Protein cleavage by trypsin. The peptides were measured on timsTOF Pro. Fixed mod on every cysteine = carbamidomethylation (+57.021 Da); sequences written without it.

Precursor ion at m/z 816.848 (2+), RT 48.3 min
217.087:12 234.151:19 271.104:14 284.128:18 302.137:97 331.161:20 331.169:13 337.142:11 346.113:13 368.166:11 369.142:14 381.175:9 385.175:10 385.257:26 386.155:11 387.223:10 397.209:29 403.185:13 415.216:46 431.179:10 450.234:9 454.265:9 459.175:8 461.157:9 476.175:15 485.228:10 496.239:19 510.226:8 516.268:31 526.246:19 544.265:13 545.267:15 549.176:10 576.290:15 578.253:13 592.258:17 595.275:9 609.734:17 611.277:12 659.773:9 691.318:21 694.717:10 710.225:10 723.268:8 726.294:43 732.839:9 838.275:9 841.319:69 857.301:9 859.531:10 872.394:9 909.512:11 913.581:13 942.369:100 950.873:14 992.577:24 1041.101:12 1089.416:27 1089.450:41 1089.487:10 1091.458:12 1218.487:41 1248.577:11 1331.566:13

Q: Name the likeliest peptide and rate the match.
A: SDVIEFTDDDFDSK, probability 0.99

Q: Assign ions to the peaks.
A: 496.239 = y4; 611.277 = y5; 726.294 = y6; 841.319 = y7; 942.369 = y8; 1089.450 = y9; 1218.487 = y10; 609.734 = y10²⁺; 1331.566 = y11; 302.137 = b3; 415.216 = b4; 544.265 = b5; 691.318 = b6; 331.161 = y3-H2O; 284.128 = b3-H2O; 397.209 = b4-H2O; 526.246 = b5-H2O; 387.223 = a4; 516.268 = a5

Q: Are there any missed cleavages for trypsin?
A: There are none.

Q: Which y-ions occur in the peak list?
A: y4, y5, y6, y7, y8, y9, y10 and y11.

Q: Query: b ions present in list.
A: b3, b4, b5 and b6.

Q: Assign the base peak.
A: m/z 942.369: y8, the last 8 residues (TDDDFDSK), charge 1+.